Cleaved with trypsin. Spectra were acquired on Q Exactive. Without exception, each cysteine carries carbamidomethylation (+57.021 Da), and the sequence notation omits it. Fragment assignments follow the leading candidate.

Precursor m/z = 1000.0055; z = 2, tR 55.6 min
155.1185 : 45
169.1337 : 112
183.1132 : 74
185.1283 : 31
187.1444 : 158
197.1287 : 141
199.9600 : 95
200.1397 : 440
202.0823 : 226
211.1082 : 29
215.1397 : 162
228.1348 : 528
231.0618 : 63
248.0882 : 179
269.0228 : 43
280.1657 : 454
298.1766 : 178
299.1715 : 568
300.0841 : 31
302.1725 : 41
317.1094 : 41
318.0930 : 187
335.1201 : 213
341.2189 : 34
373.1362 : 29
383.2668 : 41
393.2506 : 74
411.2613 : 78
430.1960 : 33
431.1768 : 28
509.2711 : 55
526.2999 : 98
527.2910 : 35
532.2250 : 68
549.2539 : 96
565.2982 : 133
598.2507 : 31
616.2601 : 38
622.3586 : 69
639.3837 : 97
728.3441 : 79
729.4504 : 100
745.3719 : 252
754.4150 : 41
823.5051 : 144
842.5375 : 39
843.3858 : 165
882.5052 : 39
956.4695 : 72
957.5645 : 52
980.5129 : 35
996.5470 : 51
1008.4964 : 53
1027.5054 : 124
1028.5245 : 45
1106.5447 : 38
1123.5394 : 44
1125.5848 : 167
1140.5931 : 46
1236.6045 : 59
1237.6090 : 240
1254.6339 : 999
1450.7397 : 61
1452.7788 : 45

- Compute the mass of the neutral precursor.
  The neutral mass is 1997.996 Da, from (m/z − 1.00728) × 2.

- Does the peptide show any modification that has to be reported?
  None to report.

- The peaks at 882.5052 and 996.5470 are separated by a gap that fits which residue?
  The peaks are 114.0418 apart, matching asparagine (N) with residue mass 114.0429.

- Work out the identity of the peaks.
  248.0882 -> y2, 335.1201 -> y3, 549.2539 -> y5, 745.3719 -> y7, 228.1348 -> b2, 299.1715 -> b3, 526.2999 -> b5, 639.3837 -> b6, 754.4150 -> b7, 882.5052 -> b8, 996.5470 -> b9, 1125.5848 -> b10, 1254.6339 -> b11, 231.0618 -> y2-NH3, 317.1094 -> y3-H2O, 318.0930 -> y3-NH3, 430.1960 -> y4-H2O, 431.1768 -> y4-NH3, 532.2250 -> y5-NH3, 728.3441 -> y7-NH3, 211.1082 -> b2-NH3, 509.2711 -> b5-NH3, 622.3586 -> b6-NH3, 1237.6090 -> b11-NH3, 200.1397 -> a2, 169.1337 -> internal-PV-CO, 185.1283 -> internal-IA, 187.1444 -> internal-TL-CO, 197.1287 -> internal-PV, 202.0823 -> internal-SN, 215.1397 -> internal-TL, 280.1657 -> internal-PVT-H2O, 298.1766 -> internal-PVT, 302.1725 -> internal-TLS, 341.2189 -> internal-LNL, 373.1362 -> internal-NEE, 411.2613 -> internal-PVTL

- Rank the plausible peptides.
  NIALNLDKNEEPVTLSND
Reliability: 0.99

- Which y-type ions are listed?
  y2, y3, y5 and y7.